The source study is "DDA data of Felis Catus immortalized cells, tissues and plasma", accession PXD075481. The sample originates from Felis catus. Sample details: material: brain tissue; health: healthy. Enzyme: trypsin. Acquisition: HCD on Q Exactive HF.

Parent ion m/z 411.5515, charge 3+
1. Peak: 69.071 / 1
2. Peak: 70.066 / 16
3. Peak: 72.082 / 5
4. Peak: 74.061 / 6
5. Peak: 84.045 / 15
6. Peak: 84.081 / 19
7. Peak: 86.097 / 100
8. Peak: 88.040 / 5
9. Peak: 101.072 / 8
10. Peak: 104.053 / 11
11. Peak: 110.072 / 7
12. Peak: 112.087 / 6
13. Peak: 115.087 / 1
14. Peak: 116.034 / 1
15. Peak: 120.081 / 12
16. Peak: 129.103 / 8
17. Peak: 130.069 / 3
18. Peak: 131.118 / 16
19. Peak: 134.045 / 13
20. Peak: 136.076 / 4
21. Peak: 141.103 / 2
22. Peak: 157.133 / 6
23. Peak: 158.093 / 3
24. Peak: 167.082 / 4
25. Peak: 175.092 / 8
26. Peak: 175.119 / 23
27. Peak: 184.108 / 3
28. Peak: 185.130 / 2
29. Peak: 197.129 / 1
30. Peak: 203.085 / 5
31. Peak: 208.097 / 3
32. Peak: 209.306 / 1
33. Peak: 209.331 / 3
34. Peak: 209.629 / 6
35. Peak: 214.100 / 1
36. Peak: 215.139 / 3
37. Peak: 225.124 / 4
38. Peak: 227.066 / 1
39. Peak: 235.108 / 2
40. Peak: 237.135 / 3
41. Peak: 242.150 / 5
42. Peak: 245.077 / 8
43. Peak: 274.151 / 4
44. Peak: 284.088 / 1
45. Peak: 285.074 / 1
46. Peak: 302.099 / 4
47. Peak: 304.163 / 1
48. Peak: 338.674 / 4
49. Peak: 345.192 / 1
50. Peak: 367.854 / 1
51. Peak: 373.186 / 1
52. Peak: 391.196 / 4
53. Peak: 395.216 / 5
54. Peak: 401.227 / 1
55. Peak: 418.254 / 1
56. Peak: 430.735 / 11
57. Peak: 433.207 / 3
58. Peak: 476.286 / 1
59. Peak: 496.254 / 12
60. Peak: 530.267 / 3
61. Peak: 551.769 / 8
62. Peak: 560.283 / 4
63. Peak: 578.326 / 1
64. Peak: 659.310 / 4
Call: LQMAIEESRR
Conf.: likely, 70%
Lower-ranked matches: LQMALEESRR (unlikely, 30%)
Neutral mass: 1231.633 Da
Ion assignments under the best match: {"175.119": "y1", "418.254": "y3", "209.629": "y3^2+", "274.151": "y4^2+", "338.674": "y5^2+", "395.216": "y6^2+", "430.735": "y7^2+", "496.254": "y8^2+", "560.283": "y9^2+", "242.150": "b2", "373.186": "b3", "158.093": "y1-17", "401.227": "y3-17", "530.267": "y4-17", "659.310": "y5-17", "551.769": "y9-17^2+", "225.124": "b2-17", "345.192": "a3", "157.133": "internal-AI-28", "175.092": "internal-MA-28", "185.130": "internal-AI", "203.085": "internal-MA", "84.045": "Imm-E-18", "86.097": "Imm-L/I", "101.072": "Imm-Q", "104.053": "Imm-M", "112.087": "Imm-R-17"}